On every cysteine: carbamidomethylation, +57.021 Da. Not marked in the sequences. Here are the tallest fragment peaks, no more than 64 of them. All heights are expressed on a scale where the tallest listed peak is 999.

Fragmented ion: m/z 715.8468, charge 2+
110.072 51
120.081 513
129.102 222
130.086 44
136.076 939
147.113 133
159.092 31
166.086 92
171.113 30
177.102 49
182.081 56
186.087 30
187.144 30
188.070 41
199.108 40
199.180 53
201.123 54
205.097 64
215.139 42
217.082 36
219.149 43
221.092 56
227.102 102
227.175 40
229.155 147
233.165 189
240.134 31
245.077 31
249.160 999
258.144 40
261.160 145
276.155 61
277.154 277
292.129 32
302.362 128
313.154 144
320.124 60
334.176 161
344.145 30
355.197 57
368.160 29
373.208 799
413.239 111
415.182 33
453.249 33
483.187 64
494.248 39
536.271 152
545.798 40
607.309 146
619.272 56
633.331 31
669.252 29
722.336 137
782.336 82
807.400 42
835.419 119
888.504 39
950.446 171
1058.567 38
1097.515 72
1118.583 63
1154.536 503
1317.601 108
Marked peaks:
120.081 → F immonium
129.102 → y1-H2O
130.086 → y1-NH3
136.076 → Y immonium
147.113 → y1
177.102 → int(GF-CO)
199.108 → int(PE-CO)
205.097 → int(GF)
221.092 → int(YG)
227.102 → int(PE)
249.160 → a2
258.144 → y2-H2O
276.155 → y2
277.154 → b2
320.124 → int(GFD)
334.176 → b3
344.145 → int(DLD)
355.197 → y3-H2O
368.160 → int(YGF)
373.208 → y3
415.182 → int(DLDA)
483.187 → int(YGFD)
536.271 → y4
607.309 → y5
722.336 → y6
835.419 → y7
950.446 → y8
1097.515 → y9
1154.536 → y10
1317.601 → y11
Candidate peptides:
* IYGFDLDAYPEK (99%)
Monoisotopic mass: 1429.6765 Da
Precursor mass error: +1.7 ppm
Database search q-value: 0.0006

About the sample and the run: The biological source of the sample is Legionella pneumophila. The enzyme used for digestion was trypsin. Precursors were fragmented using HCD; instrument: Q Exactive.